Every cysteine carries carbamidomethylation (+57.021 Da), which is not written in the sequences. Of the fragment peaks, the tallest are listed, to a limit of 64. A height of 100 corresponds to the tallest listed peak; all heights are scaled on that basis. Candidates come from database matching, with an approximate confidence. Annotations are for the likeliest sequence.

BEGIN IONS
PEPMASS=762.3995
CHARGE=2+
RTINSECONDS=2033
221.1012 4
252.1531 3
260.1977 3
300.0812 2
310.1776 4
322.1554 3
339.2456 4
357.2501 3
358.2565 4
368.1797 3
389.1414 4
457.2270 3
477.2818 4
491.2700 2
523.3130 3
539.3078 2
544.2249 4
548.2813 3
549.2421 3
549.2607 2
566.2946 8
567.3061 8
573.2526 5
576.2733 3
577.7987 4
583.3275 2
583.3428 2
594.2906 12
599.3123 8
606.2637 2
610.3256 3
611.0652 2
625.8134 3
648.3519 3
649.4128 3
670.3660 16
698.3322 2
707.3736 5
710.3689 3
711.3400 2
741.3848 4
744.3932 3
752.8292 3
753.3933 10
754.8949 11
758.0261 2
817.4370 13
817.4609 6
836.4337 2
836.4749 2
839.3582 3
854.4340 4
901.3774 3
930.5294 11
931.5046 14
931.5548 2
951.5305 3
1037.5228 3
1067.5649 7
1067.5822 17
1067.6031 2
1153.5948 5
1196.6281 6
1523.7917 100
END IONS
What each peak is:
b3-H2O+	310.1776
b4+	457.2270
y5-NH3+	566.2946
b5-H2O+	576.2733
y5+	583.3275
b5+	594.2906
y11++	648.3519
y6+	670.3660
b6+	707.3736
precursor-H2O++	753.3933
y7+	817.4370
b7-H2O+	836.4337
b7+	854.4340
y8+	930.5294
y9+	1067.5822
y10+	1196.6281
Possible identities: {"EVVEHLFSLGHTR": 0.99}
Chemical formula: C68H106N20O20; Precursor error: -3.1 ppm; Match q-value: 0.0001; Species: Caulobacter vibrioides; Observed mass: 1522.784 Da

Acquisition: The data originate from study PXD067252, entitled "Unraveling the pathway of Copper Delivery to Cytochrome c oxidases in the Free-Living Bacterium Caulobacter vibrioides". Sample organism: Caulobacter vibrioides NA1000. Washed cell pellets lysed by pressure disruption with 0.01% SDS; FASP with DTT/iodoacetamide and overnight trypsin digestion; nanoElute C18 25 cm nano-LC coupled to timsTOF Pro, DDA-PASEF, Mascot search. Sample conditions: strain: NA1000; material: whole cells. Proteolysis: trypsin. Instrument: timsTOF Pro.